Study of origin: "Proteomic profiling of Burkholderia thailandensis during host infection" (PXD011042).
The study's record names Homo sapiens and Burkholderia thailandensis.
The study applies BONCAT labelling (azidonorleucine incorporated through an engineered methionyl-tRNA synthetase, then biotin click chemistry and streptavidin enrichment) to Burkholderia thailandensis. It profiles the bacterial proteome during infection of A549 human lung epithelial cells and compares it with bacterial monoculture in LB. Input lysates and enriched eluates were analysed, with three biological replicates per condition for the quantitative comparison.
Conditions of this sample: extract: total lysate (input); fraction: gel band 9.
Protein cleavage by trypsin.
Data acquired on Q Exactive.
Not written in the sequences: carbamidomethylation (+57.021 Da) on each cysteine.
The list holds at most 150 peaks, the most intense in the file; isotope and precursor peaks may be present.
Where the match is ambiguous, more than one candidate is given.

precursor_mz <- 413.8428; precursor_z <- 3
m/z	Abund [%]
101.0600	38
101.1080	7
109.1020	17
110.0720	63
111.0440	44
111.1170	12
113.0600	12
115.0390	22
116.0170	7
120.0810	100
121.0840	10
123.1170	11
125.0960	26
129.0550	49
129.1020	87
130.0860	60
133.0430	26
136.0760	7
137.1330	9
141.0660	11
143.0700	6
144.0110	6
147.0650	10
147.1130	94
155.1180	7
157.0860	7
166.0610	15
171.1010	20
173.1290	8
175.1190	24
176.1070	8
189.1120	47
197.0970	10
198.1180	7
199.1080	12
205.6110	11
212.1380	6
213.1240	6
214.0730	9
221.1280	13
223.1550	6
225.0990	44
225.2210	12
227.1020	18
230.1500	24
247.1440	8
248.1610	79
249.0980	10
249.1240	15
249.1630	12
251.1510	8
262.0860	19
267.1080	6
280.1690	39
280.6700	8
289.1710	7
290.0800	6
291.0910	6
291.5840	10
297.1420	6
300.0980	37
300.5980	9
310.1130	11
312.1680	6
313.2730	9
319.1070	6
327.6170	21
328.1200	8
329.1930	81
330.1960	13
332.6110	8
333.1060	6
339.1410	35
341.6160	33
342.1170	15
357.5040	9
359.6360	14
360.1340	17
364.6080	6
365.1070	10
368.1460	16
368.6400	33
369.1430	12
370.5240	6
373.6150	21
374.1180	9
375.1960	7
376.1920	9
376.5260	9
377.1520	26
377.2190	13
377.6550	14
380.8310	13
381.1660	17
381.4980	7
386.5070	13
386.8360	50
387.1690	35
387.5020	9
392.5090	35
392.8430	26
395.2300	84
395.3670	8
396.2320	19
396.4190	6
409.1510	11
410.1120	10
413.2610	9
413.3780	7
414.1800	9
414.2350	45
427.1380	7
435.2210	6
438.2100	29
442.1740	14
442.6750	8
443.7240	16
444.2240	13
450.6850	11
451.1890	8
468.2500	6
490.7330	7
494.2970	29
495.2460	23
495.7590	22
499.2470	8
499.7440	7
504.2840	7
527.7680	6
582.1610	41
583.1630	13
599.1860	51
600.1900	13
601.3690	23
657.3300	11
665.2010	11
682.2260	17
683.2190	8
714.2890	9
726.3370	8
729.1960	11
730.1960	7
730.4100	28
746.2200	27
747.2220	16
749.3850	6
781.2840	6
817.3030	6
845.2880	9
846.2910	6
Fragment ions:
147.1130 y1
248.1610 y2
395.2300 y3
198.1180 y3 2+
494.2970 y4
290.0800 b2
427.1380 b3
214.0730 b3 2+
599.1860 b5
300.0980 b5 2+
746.2200 b6
373.6150 b6 2+
845.2880 b7
129.1020 y1-H2O
130.0860 y1-NH3
230.1500 y2-H2O
377.2190 y3-H2O
189.1120 y3-H2O 2+
312.1680 y5-H2O 2+
749.3850 y7-CH4SO
291.0910 b5-H2O 2+
682.2260 b6-CH4SO
364.6080 b6-H2O 2+
133.0430 a1
262.0860 a2
392.5090 prec-CH4SO 3+
310.1130 HGD internal
101.1080 imm(K)
110.0720 imm(H)
120.0810 imm(F)
121.0840 imm(F) isotope
249.1630 y2 isotope
300.5980 b5 2+ isotope
374.1180 b6 2+ isotope
392.8430 prec-CH4SO 3+ isotope
396.2320 y3 isotope
600.1900 b5 isotope
747.2220 b6 isotope
846.2910 b7 isotope
Sequence: CEHGDM(+15.99)VFTK
Probability: 99%
Mods: oxidation on M6
Theoretical neutral mass: 1238.5060 Da
Explained intensity: 40%
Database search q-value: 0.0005
Source protein: Type VI secretion system effector, Hcp1 family protein (C7S16_4038, A0AAW9D620)
Position in protein: 54-63
Observed mass: 1238.507 Da
Order not fixed by the main ion series: C1-E2, G4-D5